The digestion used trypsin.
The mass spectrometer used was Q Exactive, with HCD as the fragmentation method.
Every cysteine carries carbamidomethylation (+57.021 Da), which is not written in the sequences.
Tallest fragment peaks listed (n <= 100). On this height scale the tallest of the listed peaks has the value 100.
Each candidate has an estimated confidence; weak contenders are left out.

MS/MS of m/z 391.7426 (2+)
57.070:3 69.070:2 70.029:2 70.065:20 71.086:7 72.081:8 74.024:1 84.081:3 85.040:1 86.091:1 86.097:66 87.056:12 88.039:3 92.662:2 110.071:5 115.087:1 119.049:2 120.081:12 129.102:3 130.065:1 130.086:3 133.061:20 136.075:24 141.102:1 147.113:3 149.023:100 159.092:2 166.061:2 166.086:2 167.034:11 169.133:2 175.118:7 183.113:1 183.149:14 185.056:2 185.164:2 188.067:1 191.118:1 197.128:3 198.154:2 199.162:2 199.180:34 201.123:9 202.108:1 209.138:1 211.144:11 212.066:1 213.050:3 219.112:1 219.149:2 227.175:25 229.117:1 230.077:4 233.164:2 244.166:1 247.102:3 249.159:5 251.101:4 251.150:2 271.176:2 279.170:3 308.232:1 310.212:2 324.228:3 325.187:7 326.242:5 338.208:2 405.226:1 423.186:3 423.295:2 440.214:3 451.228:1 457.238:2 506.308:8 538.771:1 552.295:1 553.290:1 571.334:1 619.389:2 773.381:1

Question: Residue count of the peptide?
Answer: Residue count: 7.

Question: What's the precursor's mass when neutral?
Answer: Neutral mass = 2 × (m/z − 1.00728) = 781.471 Da.

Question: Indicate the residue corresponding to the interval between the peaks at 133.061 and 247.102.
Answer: gap=114.041; residue=asparagine (N); residue mass=114.043

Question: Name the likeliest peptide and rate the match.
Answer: IIVPLNN
P(correct): 90%

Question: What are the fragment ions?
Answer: y1 (133.061); y2 (247.102); y4 (457.238); b2 (227.175); b3 (326.242); b4 (423.295); y2-NH3 (230.077); y4-NH3 (440.214); b3-H2O (308.232); a2 (199.180); int. IVP (310.212); int. PLN (325.187); immonium P (70.065); immonium V (72.081); immonium L/I (86.097); immonium N (87.056)

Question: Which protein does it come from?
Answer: Immunoglobulin J chain (JCHAIN, P01591), residues 62 to 68.

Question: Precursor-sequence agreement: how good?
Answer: The expected m/z is 391.7422, making the error +1.1 ppm.